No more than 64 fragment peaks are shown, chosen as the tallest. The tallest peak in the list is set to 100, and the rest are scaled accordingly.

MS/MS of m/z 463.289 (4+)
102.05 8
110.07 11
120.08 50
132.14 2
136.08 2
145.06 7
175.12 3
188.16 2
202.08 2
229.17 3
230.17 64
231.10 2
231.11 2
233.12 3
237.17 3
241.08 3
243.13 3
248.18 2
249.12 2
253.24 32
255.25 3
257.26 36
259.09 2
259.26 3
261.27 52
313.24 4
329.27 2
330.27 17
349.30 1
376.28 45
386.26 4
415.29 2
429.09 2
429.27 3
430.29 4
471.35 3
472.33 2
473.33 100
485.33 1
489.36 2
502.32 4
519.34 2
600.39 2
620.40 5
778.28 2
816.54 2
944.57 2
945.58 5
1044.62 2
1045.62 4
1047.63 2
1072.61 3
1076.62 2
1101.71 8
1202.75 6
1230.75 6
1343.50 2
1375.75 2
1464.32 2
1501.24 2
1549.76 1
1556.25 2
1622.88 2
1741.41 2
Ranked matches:
  SGK(tmt)K(tmt)LEEFPK(tmt): almost certain, 99%
Molecular formula: C77[13C]12H147N16[15N]3O22 | Theoretical neutral mass: 1849.1282 Da | Species: Mytilus galloprovincialis | Measured neutral mass: 1849.127 Da
Interpreted peaks:
102.05 8 imm(E)
110.07 11 ?
120.08 50 imm(F)
132.14 2 ?
136.08 2 ?
145.06 7 b2
175.12 3 ?
188.16 2 ?
202.08 2 ?
229.17 3 ?
230.17 64 whole tag
231.10 2 int(EE-CO)
231.11 2 ?
233.12 3 ?
237.17 3 y2++
241.08 3 int(EE-H2O)
243.13 3 int(LE)
248.18 2 ?
249.12 2 ?
253.24 32 ?
255.25 3 ?
257.26 36 ?
259.09 2 int(EE)
259.26 3 ?
261.27 52 ?
313.24 4 ?
329.27 2 ?
330.27 17 ?
349.30 1 ?
376.28 45 y1
386.26 4 ?
415.29 2 int(GK(tmt))
429.09 2 ?
429.27 3 ?
430.29 4 b4++
471.35 3 int(K(tmt)L)
472.33 2 ?
473.33 100 y2
485.33 1 ?
489.36 2 ?
502.32 4 b3
519.34 2 ?
600.39 2 int(K(tmt)LE)
620.40 5 y3
778.28 2 ?
816.54 2 ?
944.57 2 ?
945.58 5 ?
1044.62 2 ?
1045.62 4 ?
1047.63 2 ?
1072.61 3 ?
1076.62 2 ?
1101.71 8 b6
1202.75 6 a7
1230.75 6 b7
1343.50 2 ?
1375.75 2 ?
1464.32 2 ?
1501.24 2 ?
1549.76 1 ?
1556.25 2 ?
1622.88 2 ?
1741.41 2 ?

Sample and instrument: Sample species: Mytilus galloprovincialis. The sample: run type: fraction series; material: gills; mixed conditions: control, solvent control (acetone) and TDCPP 10 µg/L at 7 and 28 days; extract: high pH reversed-phase peptide fraction; fraction: fraction 5. Digestion protease: trypsin. Measured on LTQ Orbitrap Elite.